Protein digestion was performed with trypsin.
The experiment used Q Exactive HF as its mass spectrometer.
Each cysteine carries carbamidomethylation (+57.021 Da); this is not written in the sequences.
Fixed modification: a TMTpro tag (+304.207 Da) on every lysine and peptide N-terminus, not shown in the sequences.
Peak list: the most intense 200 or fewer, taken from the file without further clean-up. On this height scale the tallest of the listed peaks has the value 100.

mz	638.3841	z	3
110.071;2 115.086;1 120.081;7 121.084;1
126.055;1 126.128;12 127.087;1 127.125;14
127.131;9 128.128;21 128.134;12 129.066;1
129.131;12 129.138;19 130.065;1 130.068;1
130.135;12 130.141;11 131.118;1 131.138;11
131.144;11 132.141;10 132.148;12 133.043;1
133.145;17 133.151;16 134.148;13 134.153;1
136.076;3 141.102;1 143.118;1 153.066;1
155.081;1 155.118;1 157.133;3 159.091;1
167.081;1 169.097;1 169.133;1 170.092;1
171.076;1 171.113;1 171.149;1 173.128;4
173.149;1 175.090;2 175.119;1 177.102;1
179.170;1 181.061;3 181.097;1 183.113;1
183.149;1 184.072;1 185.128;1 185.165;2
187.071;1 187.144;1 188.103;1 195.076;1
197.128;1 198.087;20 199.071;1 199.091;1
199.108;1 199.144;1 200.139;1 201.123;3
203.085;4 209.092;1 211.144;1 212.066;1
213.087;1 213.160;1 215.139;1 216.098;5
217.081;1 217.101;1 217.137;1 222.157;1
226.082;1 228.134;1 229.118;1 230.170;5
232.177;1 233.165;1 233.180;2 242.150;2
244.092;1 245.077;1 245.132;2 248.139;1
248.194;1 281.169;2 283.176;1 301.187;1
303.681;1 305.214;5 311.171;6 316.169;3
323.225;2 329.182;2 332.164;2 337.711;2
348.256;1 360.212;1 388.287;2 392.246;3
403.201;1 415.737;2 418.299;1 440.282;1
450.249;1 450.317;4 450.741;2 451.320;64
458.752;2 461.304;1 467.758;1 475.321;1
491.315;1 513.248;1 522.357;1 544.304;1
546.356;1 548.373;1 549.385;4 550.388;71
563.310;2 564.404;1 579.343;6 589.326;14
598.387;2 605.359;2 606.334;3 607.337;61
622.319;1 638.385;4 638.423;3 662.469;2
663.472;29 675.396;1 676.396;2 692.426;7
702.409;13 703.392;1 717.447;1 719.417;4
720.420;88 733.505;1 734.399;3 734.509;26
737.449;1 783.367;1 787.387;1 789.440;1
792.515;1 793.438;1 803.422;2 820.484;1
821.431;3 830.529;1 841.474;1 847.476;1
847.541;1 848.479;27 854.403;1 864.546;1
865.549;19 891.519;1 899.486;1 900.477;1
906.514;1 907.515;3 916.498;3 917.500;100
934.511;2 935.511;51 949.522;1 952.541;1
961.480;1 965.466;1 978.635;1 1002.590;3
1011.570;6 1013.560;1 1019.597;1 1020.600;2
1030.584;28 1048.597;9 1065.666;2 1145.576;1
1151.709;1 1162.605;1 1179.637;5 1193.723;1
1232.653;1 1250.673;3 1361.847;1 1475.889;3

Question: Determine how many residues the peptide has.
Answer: 12 amino acid residues.

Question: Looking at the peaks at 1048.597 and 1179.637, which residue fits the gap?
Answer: The two peaks differ by 131.040; this matches methionine (M), residue mass 131.040.

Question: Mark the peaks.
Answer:
451.320: y1 +K
550.388: y2 +V
663.472: y3 +I
734.509: y4 +A
865.549: y5 +M
978.635: y6 +I
1065.666: y7 +S
1193.723: y8 +Q
392.246: b1 +S
607.337: b3 +NT
720.420: b4 +I
848.479: b5 +Q
935.511: b6 +S
1048.597: b7 +I
1179.637: b8 +M
1250.673: b9 +A
589.326: b3-H2O
702.409: b4-H2O
703.392: b4-NH3
917.500: b6-H2O
1030.584: b7-H2O
1162.605: b8-NH3
1232.653: b9-H2O
579.343: a3
692.426: a4
820.484: a5
907.515: a6
1020.600: a7
638.385: precursor+++
157.133: internal AI-CO
173.128: internal SI-CO
175.090: internal MA-CO
183.113: internal SI-H2O
185.128: internal AI
185.165: internal IV-CO
187.144: internal TI-CO
188.103: internal NT-CO
197.128: internal TI-H2O
198.087: internal NT-H2O
201.123: internal SI
203.085: internal MA
213.160: internal IV
215.139: internal TI
216.098: internal NT
217.137: internal IM-CO
242.150: internal IQ
245.132: internal IM
311.171: internal NTI-H2O
316.169: internal IMA
329.182: internal NTI
332.164: internal SIM
403.201: internal SIMA
305.214: tag ion
126.128: reporter
127.125: reporter
127.131: reporter
128.128: reporter
128.134: reporter
129.131: reporter
129.138: reporter
130.135: reporter
130.141: reporter
131.138: reporter
131.144: reporter
132.141: reporter
132.148: reporter
133.145: reporter
133.151: reporter
134.148: reporter
134.153: reporter
199.091: internal NT-H2O iso1
217.101: internal NT iso1

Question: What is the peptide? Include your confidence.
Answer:
  SNTIQSIMAIVK	almost certain

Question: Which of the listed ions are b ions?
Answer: b1, b3, b4, b5, b6, b7, b8 and b9.

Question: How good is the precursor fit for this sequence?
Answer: -0.4 ppm, based on a calculated m/z of 638.3844.

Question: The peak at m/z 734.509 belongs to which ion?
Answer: The peak at m/z 734.509 is assigned to y4, which represents the last 4 residues (AIVK), charge 1+.